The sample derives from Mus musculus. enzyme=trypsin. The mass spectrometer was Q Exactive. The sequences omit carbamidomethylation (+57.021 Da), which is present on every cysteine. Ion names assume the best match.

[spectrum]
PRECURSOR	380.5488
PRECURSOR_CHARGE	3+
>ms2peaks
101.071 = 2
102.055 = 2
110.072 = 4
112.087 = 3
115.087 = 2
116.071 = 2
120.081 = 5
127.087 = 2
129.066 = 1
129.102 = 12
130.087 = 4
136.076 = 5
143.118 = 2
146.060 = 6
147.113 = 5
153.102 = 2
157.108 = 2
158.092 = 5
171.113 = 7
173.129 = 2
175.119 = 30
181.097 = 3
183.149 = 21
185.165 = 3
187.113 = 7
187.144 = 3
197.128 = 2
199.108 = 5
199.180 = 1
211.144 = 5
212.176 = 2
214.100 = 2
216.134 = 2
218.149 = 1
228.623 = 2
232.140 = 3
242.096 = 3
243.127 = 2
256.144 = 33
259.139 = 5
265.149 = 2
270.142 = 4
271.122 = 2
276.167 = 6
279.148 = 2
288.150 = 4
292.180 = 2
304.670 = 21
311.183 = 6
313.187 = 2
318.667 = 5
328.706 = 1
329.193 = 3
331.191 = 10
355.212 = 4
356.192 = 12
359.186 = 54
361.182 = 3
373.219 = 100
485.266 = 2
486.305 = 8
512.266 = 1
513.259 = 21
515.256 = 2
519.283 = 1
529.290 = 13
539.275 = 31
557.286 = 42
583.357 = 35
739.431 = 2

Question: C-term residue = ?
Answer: Arginine [R].

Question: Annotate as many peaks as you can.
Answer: 175.119 y1 +R, 276.167 y2 +T, 373.219 y3 +P, 187.113 y3^2+, 486.305 y4 +I, 583.357 y5 +P, 292.180 y5^2+, 288.150 b2 +RM, 359.186 b3 +A, 228.623 b4^2+ +P, 557.286 b5 +T, 279.148 b5^2+, 157.108 y1-18, 158.092 y1-17, 259.139 y2-17, 355.212 y3-18, 356.192 y3-17, 270.142 b2-18, 271.122 b2-17, 539.275 b5-18, 318.667 b6-18^2+, 331.191 a3, 529.290 a5, 171.113 int. PT-28, 181.097 int. PT-18, 183.149 int. PI-28, 199.108 int. PT, 211.144 int. PI, 112.087 imm. R-17

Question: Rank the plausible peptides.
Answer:
1. RMAPTPIPTR, probability 99%

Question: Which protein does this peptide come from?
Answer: Drebrin (Dbn1, Q9QXS6), residues 375 to 384.

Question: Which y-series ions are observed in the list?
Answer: y1, y2, y3, y4 and y5.

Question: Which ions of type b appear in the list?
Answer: b2, b3, b4 and b5.